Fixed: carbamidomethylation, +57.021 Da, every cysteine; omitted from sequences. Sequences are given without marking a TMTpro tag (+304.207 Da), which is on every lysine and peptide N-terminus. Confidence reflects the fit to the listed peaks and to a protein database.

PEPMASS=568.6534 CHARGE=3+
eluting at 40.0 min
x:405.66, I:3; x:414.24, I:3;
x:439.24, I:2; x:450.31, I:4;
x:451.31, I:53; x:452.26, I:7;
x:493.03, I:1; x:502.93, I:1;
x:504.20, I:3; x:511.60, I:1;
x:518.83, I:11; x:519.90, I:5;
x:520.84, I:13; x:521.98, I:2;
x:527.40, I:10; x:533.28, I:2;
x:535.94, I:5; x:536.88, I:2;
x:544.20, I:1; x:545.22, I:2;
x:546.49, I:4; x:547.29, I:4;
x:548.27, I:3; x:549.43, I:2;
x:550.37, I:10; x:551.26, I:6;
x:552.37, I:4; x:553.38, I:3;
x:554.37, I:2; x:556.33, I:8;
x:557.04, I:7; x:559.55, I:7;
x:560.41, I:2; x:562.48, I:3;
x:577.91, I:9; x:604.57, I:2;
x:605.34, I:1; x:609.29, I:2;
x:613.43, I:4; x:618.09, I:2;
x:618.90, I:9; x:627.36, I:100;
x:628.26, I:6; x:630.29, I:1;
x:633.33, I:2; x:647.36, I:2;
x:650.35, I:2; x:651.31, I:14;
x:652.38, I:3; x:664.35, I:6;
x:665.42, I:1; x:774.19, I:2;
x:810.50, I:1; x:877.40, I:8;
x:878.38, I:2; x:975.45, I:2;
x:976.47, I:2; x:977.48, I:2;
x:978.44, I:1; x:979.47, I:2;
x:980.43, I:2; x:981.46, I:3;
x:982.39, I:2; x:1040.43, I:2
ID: GTSTPEYNVK (prob. 99%)
PTMs: only the fixed ones; Formula: C63[13C]14H124N14[15N]4O24; Calculated mass: 1702.9387 Da; Precursor error: -0.2 ppm; Cleavages seen: 5 of 9; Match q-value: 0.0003; Source protein: Calpain-5 (CAPN5, O15484); Organism: Homo sapiens; Stretches of unproven order: G1-T4, P5-E6
Peak labels:
414.24 y(4)++
451.31 y(1)
452.26 y(1) iso1
520.84 b(7)++
527.40 y(6)++
550.37 y(2)
577.91 y(7)++ or b(8)++
627.36 b(9)++
647.36 y(3)-NH3
651.31 b(4)
652.38 b(4) iso1
664.35 y(3)
665.42 y(3) iso1
877.40 b(6)
878.38 b(6) iso1
1040.43 b(7)

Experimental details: Species: Homo sapiens. Retina punches were lysed in SDS/TEAB by bead beating and sonication, then S-Trap trypsin digested and TMTpro 16-plex labelled. The mixture was split into 20 online high-pH fractions, then run on low-pH 140-min RP LC on an Orbitrap Eclipse with SPS-MS3. Sample conditions: material: retina (macular punch inferior to fovea); mixed in multiplex: post-mortem interval 12 h and 18 h, 7 donors; fraction: high pH fraction 23% acetonitrile. Digestion was done with trypsin. Instrument: Orbitrap Eclipse, CID. Fragment tolerance: 0.5 m/z.